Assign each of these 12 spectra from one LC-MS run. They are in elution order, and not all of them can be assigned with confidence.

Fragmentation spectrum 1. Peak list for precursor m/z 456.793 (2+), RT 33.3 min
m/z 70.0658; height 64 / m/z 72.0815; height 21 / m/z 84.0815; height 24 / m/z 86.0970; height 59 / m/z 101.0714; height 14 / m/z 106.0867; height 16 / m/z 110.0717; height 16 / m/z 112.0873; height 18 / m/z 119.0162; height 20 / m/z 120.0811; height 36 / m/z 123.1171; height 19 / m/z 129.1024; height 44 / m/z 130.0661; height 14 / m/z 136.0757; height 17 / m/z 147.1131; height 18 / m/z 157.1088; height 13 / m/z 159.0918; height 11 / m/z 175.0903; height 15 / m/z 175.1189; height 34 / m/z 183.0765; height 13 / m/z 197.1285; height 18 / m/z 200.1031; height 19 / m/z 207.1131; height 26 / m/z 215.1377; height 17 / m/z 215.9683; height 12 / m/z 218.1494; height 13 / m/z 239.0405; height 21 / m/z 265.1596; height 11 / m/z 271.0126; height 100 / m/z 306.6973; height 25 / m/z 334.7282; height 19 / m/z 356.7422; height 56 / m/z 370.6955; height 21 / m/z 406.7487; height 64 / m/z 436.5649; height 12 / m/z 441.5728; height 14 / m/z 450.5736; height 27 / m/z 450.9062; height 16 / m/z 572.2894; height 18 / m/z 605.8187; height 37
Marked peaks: none
Rank 1: no reliable match

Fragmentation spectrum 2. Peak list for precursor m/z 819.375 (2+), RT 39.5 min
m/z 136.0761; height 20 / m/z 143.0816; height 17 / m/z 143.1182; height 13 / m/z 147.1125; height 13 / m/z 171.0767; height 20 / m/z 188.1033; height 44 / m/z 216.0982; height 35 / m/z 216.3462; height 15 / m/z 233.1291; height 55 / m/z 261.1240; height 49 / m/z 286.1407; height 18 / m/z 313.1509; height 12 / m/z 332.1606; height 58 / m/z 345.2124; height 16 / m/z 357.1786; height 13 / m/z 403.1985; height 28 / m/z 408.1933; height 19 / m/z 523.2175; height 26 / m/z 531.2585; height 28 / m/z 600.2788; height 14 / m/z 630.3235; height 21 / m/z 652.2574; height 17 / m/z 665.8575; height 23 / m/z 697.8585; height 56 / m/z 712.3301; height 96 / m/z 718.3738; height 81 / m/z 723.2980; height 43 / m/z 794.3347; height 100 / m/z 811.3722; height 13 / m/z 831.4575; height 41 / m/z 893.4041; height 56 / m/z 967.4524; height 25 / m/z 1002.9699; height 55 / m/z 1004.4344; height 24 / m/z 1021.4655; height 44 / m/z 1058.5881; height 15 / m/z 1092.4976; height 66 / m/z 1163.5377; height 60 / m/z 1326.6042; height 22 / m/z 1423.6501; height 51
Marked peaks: none
Rank 1: unknown

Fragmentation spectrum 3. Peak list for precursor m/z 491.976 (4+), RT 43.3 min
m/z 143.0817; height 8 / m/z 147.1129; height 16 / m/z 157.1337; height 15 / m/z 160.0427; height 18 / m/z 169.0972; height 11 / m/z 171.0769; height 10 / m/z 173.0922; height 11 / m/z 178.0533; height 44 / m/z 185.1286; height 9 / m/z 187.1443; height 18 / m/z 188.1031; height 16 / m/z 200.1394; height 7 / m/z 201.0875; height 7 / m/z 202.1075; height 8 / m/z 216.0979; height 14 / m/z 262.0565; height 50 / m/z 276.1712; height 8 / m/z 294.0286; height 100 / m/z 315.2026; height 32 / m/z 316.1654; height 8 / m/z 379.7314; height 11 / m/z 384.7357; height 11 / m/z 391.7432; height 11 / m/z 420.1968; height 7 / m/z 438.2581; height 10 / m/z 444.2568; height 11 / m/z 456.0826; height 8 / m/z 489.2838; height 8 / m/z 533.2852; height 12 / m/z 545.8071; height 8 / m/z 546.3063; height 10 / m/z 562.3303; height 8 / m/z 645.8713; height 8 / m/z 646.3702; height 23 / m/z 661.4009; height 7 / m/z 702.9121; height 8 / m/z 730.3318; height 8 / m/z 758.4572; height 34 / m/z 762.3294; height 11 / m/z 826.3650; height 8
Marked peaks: y1+ = 147.1129, y12++ = 762.3294, y13++ = 826.3650, b2+ = 185.1286, y12-CH4SO++ = 730.3318, a2+ = 157.1337
Rank 1: LAEQAERFDEM[Oxidation]VDHMK
How sure: 70%
Could also be: LAEQAERFDEMVDHM[Oxidation]K 20%
Same sequence; the site is what is uncertain.
From protein: 14-3-3-like protein (1433:1, D7FN58)
Residues: 13-28

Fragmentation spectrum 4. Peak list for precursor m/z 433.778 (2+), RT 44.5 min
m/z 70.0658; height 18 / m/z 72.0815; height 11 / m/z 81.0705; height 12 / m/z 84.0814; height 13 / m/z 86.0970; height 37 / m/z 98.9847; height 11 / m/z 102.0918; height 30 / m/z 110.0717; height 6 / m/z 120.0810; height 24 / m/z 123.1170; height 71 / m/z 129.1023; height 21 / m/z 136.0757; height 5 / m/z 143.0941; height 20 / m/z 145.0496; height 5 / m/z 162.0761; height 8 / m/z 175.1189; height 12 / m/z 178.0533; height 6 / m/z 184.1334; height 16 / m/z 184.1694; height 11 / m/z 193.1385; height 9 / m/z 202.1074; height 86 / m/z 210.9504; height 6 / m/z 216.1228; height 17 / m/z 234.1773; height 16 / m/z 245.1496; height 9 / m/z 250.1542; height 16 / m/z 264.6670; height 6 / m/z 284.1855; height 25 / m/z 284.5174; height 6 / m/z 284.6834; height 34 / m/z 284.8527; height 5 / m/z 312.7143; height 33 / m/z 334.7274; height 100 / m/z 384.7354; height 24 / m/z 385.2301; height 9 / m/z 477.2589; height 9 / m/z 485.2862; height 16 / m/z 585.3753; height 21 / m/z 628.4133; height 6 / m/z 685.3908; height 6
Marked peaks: none
Rank 1: unidentified

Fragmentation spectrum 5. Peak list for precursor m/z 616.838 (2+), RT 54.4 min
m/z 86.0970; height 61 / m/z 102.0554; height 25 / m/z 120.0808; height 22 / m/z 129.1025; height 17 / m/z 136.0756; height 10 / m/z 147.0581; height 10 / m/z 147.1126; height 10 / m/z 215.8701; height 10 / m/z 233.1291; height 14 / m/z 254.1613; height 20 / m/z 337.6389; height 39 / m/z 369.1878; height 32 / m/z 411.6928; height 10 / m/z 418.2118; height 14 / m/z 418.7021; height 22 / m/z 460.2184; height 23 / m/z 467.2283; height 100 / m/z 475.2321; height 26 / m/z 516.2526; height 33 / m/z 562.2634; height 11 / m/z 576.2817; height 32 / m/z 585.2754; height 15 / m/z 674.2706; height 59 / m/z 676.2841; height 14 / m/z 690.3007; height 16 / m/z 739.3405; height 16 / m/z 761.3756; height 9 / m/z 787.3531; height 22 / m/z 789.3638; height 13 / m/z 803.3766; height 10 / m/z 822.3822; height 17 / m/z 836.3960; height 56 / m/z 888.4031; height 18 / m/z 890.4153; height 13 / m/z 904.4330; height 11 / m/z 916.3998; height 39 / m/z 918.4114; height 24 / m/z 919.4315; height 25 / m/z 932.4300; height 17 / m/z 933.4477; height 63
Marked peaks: immonium L/I = 86.0970
Rank 1: LTDTVMLGVQR
How sure: 60%

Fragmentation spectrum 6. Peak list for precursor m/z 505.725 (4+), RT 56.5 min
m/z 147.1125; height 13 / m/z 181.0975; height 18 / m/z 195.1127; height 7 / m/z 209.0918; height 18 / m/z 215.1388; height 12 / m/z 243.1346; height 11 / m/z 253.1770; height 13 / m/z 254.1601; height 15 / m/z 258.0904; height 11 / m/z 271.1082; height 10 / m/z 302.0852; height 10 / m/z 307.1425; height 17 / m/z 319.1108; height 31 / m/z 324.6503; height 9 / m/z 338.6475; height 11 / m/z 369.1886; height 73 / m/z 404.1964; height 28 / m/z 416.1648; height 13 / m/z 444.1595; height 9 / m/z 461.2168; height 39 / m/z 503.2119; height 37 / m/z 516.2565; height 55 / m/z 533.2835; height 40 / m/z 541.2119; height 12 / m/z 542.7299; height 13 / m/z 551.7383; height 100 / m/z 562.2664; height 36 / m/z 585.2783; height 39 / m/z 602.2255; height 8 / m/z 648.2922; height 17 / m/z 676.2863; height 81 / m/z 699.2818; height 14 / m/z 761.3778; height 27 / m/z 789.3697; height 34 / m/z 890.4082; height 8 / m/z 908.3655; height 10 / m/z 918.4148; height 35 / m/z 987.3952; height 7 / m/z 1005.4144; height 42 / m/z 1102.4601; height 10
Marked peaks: none
Rank 1: unidentified

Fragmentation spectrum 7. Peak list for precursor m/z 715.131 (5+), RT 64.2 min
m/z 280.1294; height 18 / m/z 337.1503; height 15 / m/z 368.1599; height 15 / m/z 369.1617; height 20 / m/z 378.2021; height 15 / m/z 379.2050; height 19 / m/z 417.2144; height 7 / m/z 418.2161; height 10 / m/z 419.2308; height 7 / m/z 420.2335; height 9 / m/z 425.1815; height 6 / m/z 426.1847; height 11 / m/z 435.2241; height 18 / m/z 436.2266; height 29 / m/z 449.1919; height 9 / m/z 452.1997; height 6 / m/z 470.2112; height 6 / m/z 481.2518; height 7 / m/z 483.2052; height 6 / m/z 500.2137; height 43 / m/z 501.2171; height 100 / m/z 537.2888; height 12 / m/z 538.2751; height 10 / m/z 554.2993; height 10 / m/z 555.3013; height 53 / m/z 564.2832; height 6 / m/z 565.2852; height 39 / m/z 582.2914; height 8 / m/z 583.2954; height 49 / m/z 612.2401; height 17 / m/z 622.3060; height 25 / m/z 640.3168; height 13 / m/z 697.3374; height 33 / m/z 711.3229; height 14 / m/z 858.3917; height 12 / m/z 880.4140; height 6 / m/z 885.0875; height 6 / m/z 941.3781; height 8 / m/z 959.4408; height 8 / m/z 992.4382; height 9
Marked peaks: none
Rank 1: no peptide assigned

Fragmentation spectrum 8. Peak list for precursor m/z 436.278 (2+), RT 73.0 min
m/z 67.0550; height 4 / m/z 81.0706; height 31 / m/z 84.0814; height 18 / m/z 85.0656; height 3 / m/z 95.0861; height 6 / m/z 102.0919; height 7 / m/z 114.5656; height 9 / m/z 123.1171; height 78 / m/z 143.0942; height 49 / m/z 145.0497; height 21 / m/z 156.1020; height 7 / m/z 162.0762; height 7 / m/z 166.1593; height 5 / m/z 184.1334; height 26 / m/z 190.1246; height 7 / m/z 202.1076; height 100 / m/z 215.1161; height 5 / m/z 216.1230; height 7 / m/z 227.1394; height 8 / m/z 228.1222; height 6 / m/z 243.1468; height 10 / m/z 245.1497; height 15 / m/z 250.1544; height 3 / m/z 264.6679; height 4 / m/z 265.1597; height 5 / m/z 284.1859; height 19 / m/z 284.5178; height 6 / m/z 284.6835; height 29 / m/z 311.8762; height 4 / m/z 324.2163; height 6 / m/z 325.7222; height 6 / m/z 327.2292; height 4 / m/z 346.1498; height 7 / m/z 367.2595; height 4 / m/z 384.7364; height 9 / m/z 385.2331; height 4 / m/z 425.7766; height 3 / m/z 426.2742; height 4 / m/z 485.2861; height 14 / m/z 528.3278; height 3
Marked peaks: none
Rank 1: unassigned

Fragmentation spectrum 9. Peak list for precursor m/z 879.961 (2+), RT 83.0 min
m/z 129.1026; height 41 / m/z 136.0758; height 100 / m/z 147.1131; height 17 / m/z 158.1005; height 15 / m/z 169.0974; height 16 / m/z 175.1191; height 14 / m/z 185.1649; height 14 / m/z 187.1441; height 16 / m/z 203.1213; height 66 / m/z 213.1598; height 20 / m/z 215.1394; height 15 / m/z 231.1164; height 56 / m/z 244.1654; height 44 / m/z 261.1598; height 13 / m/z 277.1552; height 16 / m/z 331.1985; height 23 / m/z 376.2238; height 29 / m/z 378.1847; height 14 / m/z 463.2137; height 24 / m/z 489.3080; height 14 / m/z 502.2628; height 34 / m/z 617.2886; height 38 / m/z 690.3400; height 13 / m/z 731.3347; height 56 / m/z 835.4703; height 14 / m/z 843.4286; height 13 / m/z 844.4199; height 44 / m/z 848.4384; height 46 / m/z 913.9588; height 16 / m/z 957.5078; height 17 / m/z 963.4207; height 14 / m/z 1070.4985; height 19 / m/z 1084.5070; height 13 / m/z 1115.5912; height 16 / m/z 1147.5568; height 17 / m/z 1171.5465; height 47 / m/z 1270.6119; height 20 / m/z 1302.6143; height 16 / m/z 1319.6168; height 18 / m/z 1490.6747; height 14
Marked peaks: y9+ = 1084.5070, y10+ = 1171.5465, y11+ = 1270.6119, b2+ = 213.1598, b3+ = 376.2238, b4+ = 489.3080, a2+ = 185.1649, immonium Y = 136.0758
Rank 1: VLYLVSSTAEC[Carbamidomethyl]FLSR[Methyl]
How sure: 65%
Could also be: VLYLVSSTAE[Methyl]C[Carbamidomethyl]FLSR 20%
Same sequence; the site is what is uncertain.

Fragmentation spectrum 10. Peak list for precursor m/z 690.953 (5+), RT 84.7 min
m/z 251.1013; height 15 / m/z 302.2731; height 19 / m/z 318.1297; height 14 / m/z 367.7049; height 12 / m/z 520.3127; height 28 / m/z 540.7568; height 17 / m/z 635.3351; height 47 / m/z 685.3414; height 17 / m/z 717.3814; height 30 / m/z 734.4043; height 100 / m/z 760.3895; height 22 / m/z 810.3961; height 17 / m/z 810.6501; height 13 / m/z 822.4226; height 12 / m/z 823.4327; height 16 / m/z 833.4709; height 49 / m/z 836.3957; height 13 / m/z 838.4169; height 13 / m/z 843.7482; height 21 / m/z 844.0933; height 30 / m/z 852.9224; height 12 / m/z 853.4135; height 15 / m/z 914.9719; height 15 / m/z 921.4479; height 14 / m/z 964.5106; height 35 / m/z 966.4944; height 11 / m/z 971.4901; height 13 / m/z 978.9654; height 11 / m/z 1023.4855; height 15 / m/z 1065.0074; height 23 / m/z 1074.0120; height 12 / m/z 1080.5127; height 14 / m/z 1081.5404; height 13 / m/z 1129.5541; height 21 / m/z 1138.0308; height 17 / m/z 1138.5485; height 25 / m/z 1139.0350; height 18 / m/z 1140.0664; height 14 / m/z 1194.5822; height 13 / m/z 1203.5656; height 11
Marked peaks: y5+ = 520.3127, y6+ = 635.3351, y7+ = 734.4043, y7++ = 367.7049, y8+ = 833.4709, y9+ = 964.5106, y16++ = 852.9224, y7-NH3+ = 717.3814
Rank 1: VINDNFGIKEALMTTVHAMTATQMVVDGTSKK
How sure: 60%

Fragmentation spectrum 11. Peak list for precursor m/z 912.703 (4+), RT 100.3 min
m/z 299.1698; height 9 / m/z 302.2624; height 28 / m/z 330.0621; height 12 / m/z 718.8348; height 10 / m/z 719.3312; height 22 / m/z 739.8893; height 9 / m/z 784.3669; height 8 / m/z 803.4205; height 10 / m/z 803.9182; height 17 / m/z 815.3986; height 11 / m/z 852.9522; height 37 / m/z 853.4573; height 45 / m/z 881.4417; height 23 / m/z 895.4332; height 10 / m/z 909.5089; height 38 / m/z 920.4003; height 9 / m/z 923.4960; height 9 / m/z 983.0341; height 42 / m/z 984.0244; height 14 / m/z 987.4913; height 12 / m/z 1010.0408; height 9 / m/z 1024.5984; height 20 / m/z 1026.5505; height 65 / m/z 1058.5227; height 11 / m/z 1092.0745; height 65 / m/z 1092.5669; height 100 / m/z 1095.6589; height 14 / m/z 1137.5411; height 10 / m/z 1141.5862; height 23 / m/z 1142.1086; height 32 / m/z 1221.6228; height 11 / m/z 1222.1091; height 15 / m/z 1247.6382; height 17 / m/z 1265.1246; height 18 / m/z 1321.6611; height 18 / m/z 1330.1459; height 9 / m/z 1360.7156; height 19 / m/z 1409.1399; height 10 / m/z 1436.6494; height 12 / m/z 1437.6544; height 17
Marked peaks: y7+ = 881.4417, y11+ = 1321.6611, y13++ = 803.4205, y14++ = 852.9522, y15++ = 909.5089, y16++ = 983.0341, y17++ = 1026.5505, y18++ = 1092.0745, y19++ = 1141.5862, y20++ = 1221.6228, y21++ = 1265.1246, b3+ = 299.1698, b7+ = 719.3312, b8-NH3+ = 815.3986, y13++ isotope = 803.9182, y14++ isotope = 853.4573, y18++ isotope = 1092.5669
Rank 1: INAFDASIGTESC[Carbamidomethyl]VMSFIVQRPITEPGFYLER
How sure: 90%
Cleavages seen: 13 of 31
From protein: Ribulose bisphosphate carboxylase small subunit (rbcS, P24395)
Residues: 82-113
Residues whose order the peaks leave open: I1-A3, F4-S7, I8-E11, Q20-R21, P22-E25, P26-R32

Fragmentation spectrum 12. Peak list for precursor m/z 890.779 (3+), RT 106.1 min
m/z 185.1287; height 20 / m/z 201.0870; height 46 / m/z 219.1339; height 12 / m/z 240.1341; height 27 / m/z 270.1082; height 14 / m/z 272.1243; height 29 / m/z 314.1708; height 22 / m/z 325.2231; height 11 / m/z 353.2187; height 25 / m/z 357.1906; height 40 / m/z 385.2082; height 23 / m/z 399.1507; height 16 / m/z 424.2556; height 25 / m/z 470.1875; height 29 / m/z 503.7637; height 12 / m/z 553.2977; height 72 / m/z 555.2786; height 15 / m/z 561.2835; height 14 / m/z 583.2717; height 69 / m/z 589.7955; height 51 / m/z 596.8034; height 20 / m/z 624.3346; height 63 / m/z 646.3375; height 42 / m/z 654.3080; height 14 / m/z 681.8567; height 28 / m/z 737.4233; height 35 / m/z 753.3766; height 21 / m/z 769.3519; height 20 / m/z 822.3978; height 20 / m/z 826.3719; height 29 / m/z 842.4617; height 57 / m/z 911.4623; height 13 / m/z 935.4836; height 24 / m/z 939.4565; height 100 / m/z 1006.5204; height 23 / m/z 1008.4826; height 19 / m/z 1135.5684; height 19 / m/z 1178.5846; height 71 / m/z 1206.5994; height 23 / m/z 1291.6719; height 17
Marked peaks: none
Rank 1: none found

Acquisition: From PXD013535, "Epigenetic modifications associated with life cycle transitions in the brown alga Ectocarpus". Species sampled: Ectocarpus siliculosus. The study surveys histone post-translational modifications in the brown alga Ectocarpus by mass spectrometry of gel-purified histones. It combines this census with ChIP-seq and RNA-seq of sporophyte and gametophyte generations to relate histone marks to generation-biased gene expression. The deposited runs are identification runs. Experimental condition: strain: Ec32; material: histones from isolated nuclei; extract: acid-extracted histones, SDS-PAGE gel band, protease digest. The digesting enzyme was trypsin. Measured on Q Exactive HF-X (HCD).